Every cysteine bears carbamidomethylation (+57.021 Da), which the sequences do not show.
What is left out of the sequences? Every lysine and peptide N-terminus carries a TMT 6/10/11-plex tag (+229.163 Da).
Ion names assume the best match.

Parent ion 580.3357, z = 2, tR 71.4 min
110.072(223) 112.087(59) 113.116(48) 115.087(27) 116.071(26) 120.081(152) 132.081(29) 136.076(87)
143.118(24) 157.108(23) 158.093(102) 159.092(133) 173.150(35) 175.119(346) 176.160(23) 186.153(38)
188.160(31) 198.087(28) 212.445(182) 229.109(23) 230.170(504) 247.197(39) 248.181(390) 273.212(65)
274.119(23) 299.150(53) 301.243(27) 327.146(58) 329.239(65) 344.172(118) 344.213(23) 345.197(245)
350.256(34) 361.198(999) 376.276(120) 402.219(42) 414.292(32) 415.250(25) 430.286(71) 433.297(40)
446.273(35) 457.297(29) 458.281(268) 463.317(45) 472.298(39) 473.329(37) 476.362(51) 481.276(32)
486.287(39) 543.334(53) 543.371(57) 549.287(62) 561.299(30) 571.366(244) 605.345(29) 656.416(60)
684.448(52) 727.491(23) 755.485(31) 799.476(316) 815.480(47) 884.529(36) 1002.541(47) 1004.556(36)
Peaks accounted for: 112.087 [immonium R-17], 157.108 [y1-18], 158.093 [y1-17], 159.092 [immonium W], 175.119 [y1], 230.170 [intact tag], 344.172 [y2-17], 345.197 [b1], 361.198 [y2], 430.286 [a2], 458.281 [b2], 543.371 [a3], 571.366 [b3], 684.448 [b4], 799.476 [b5], 815.480 [y6]
First choice: DLIIDWR
Assignment confidence: 0.99
Other candidates: none found
PTMs: only the fixed ones | Matched intensity: 57% | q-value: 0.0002 | Precursor neutral mass: 1158.657 Da | Stretches of unproven order: none

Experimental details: Species: Synechococcus elongatus PCC 7942 = FACHB-805. Recorded for this sample: strain: PCC 7942; method: TMT labelling, nanoLC-MS/MS Q Exactive HF-X, HCD DDA; mixed conditions: uninduced, 2 h induced, 4 h induced degron system (3 replicates each). Proteins were subjected to digestion with trypsin.